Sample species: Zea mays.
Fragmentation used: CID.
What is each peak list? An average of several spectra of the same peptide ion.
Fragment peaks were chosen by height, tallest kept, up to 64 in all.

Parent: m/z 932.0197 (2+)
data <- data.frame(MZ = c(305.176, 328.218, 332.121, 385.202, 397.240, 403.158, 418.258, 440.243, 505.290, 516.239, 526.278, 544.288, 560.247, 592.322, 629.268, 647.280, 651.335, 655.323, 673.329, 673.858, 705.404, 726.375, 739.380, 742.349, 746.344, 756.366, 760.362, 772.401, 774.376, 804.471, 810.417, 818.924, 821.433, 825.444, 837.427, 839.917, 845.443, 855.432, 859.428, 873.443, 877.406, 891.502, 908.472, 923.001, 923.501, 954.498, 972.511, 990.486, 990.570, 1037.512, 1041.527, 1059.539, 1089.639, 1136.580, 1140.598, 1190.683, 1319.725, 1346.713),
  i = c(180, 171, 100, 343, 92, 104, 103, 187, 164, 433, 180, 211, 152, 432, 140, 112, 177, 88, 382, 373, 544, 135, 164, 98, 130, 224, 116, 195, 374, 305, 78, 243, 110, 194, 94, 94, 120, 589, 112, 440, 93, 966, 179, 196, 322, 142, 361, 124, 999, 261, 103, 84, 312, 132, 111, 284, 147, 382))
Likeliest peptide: IITSEETVVSVLSSITGK 99%
Modifications: none | Explained intensity: 65% | Bond coverage: 13 of 17 | Residues whose order the peaks leave open: S4-E5, T16-K18
Annotation:
* 305.176 = y3
* 418.258 = y4
* 505.290 = y5
* 592.322 = y6
* 705.404 = y7
* 804.471 = y8
* 891.502 = y9
* 990.570 = y10
* 1089.639 = y11
* 1190.683 = y12
* 1319.725 = y13
* 818.924 = y16(2+)
* 328.218 = b3
* 544.288 = b5
* 673.329 = b6
* 774.376 = b7
* 873.443 = b8
* 972.511 = b9
* 1059.539 = b10
* 810.417 = y16-NH3(2+)
* 397.240 = b4-H2O
* 526.278 = b5-H2O
* 655.323 = b6-H2O
* 756.366 = b7-H2O
* 855.432 = b8-H2O
* 954.498 = b9-H2O
* 1041.527 = b10-H2O
* 1140.598 = b11-H2O
* 845.443 = a8
* 923.001 = precursor-H2O(2+)
* 923.501 = precursor-NH3(2+)